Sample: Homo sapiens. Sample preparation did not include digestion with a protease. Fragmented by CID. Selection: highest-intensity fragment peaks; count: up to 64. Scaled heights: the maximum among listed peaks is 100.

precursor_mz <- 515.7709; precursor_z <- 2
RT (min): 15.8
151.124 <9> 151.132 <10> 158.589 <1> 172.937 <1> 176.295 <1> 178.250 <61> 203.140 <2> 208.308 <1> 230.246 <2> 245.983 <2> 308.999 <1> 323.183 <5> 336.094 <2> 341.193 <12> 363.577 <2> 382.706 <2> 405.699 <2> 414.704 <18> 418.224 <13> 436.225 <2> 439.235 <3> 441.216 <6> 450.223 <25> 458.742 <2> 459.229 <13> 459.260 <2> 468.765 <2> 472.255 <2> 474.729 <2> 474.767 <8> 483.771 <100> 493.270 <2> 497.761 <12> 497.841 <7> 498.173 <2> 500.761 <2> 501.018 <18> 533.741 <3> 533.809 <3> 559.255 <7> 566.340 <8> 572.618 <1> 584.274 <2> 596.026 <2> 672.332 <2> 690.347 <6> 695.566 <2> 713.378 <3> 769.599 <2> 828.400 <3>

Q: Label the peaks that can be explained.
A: 203.140 -> y2 | 690.347 -> y6 | 472.255 -> y8^2+ | 341.193 -> b3 | 566.340 -> b5 | 713.378 -> b6 | 828.400 -> b7 | 414.704 -> b7^2+ | 450.223 -> b8^2+ | 672.332 -> y6-H2O | 323.183 -> b3-H2O | 405.699 -> b7-H2O^2+ | 441.216 -> b8-H2O^2+ | 483.771 -> prec-CH4SO^2+ | 559.255 -> int. PKM(ox)DA

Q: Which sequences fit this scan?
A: SPRPKM(ox)DAI (99%)

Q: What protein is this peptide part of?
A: Heterochromatin protein 1-binding protein 3 (HP1BP3, Q5SSJ5), residues 156 to 164.

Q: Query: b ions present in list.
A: b3, b5, b6, b7 and b8.

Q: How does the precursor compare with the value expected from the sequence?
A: The expected m/z is 515.7711, making the error -0.5 ppm.

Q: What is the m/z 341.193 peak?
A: m/z 341.193 is b3: the first 3 residues (SPR), charge 1+.